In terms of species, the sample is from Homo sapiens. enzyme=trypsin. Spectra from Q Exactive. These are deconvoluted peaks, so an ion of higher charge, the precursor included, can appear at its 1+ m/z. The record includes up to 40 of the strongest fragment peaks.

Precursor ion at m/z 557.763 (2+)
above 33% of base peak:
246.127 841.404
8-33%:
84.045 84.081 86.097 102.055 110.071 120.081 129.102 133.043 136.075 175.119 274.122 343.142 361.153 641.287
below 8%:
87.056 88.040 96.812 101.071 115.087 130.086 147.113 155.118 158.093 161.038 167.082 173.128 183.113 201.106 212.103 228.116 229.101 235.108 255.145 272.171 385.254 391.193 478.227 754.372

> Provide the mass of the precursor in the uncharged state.
1113.511 Da, from (m/z − 1.00728) × 2.

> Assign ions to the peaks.
| m/z | ion |
|---|---|
| 175.119 | y1 +R |
| 391.193 | y3 +SE |
| 478.227 | y4 +S |
| 641.287 | y5 +Y |
| 754.372 | y6 +I |
| 841.404 | y7 +S |
| 274.122 | b2 +C[+57.0215]I |
| 361.153 | b3 +S |
| 158.093 | y1-NH3 |
| 343.142 | b3-H2O |
| 133.043 | a1 |
| 246.127 | a2 |
| 84.045 | imm(E-H2O) |
| 86.097 | imm(L/I) |
| 102.055 | imm(E) |
| 136.075 | imm(Y) |

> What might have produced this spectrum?
C[+57.0215]ISIYSSER
Chance of being right: 0.99

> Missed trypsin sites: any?
There are none.

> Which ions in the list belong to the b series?
b2 and b3.